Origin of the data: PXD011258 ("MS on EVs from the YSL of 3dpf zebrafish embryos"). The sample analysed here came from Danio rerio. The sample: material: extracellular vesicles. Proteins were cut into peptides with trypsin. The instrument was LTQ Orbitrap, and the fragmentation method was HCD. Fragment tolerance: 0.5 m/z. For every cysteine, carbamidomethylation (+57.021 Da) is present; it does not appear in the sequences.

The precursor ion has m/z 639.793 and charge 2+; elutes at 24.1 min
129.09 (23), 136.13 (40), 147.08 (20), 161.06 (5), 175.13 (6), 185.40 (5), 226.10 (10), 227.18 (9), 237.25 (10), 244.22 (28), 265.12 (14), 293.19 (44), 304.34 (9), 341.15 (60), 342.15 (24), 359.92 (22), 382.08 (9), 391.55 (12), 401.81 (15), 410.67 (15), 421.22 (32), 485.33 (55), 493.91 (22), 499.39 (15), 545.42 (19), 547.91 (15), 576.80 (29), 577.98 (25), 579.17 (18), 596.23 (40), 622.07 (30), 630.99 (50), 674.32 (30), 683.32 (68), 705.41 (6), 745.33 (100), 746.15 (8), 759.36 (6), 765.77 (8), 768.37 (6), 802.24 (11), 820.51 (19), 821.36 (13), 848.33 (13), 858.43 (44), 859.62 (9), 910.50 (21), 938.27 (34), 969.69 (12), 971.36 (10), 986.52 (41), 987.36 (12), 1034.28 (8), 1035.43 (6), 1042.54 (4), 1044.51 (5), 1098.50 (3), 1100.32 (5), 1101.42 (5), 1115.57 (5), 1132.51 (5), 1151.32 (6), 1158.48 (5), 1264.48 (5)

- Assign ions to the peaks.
  y1 +K 147.08, y2 +P 244.22, y3 +P 341.15, y6 +PMN 683.32, y7 +H 820.51, y7 2+ 410.67, y9 +DV 1034.28, b3 +EDD 359.92, b5 +VH 596.23, b8 +PMN 938.27, y1-H2O 129.09, y2-H2O 226.10, b10-NH3 1115.57, p-H2O 2+ 630.99

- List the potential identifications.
  EDDVHPMNPPK
How sure: very high, 99%